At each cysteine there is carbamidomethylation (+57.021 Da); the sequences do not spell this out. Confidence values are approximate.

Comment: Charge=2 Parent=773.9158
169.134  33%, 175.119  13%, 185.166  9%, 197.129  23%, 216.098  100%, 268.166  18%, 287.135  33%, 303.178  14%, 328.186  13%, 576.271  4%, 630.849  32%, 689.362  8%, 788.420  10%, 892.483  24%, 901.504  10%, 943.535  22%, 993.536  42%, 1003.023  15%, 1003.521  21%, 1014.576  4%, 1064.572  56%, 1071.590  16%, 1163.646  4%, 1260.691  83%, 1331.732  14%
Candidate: SQAPVATSFDLLAAR
Probability: 99%
Modifications: none
Calculated monoisotopic mass: 1545.8151 Da
Error: +1.3 ppm
Intensity explained: 77%
Protein: DUF1654 domain-containing protein (PP_3901, Q88G25)
Measured neutral mass: 1545.817 Da
What each peak is:
| m/z | ion |
|---|---|
| 169.13 | int PV-CO |
| 175.12 | y1 |
| 197.13 | int PV |
| 216.10 | b2 |
| 268.17 | int APV |
| 287.14 | b3 |
| 630.85 | y12++ |
| 892.48 | y8 |
| 993.54 | y9 |
| 1064.57 | y10 |
| 1163.65 | y11 |
| 1260.69 | y12 |
| 1331.73 | y13 |

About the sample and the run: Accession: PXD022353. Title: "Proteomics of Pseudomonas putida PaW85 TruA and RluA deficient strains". Taxonomy: Pseudomonas putida KT2440. Digestion was done with trypsin. MS used: LTQ Orbitrap XL.